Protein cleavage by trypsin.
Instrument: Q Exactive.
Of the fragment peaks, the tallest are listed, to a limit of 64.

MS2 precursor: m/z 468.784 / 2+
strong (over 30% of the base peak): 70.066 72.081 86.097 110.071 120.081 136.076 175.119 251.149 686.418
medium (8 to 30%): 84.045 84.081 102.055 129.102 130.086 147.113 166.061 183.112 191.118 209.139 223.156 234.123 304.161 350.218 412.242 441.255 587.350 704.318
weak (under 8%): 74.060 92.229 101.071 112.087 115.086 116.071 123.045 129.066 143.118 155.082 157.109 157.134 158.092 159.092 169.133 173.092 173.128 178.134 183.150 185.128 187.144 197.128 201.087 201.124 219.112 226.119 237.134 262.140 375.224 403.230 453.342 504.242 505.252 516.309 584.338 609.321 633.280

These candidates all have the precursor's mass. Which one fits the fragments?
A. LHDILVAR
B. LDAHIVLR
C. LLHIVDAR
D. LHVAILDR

LHVAILDR (D).

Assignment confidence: 99%
Fragment annotation: 72.081 imm V, 86.097 imm L/I, 110.071 imm H, 112.087 imm R-17, 157.109 y1-18, 157.134 int(AI-28), 158.092 y1-17, 175.119 y1, 185.128 int(AI), 209.139 int(HV-28), 223.156 a2, 237.134 int(HV), 251.149 b2, 350.218 b3, 403.230 y3, 412.242 y7^2, 516.309 y4, 587.350 y5, 686.418 y6
Apparently also in the isolation window: AKLEAAIAEAEER (3+), giving 304.161 y2, 504.242 y4, 584.338 b6, 633.280 y5, 704.318 y6